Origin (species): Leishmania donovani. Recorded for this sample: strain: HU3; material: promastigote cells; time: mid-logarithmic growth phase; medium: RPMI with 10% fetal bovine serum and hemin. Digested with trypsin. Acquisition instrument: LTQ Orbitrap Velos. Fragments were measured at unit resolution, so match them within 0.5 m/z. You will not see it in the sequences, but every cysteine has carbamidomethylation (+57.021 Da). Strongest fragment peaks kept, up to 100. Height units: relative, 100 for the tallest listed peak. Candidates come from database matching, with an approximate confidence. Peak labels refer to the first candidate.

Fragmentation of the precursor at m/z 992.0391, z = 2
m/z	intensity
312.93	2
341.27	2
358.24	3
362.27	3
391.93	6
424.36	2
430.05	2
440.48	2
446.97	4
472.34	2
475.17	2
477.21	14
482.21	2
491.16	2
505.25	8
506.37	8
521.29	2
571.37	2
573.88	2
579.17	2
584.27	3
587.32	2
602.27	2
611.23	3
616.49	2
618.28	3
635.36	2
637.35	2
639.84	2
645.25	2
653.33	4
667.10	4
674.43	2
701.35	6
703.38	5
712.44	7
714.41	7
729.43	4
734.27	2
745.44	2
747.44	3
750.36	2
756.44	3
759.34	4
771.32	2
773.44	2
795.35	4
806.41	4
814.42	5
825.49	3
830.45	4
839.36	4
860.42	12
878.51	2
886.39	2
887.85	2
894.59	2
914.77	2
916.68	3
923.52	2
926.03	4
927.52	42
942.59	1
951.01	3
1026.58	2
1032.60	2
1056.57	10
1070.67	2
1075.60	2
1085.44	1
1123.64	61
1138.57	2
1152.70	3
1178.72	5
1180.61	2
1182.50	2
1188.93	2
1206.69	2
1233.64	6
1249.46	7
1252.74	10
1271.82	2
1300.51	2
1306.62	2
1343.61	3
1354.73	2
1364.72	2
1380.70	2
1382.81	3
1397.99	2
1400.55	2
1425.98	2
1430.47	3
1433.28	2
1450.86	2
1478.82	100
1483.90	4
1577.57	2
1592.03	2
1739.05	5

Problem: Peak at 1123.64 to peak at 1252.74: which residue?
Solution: The match is glutamate (E): gap 129.10, residue mass 129.04.

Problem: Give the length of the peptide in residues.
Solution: Its length is 18 residues.

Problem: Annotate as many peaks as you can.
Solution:
m/z 587.32: y5
m/z 674.43: y6 +S
m/z 773.44: y7 +V
m/z 830.45: y8 +G
m/z 927.52: y9 +P
m/z 1123.64: y11 +PV
m/z 1252.74: y12 +E
m/z 1478.82: y14 +PE
m/z 1739.05: y16 +FL
m/z 505.25: b4
m/z 860.42: b7 +PEE
m/z 1056.57: b9 +PV
m/z 358.24: y3-NH3
m/z 756.44: y7-NH3
m/z 584.27: b5-H2O
m/z 477.21: a4
m/z 703.38: a6

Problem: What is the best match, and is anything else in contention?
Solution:
#1 FPFLPEEPVPGVSLVEAR: firm, 98%

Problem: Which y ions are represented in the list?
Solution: y5, y6, y7, y8, y9, y11, y12, y14 and y16.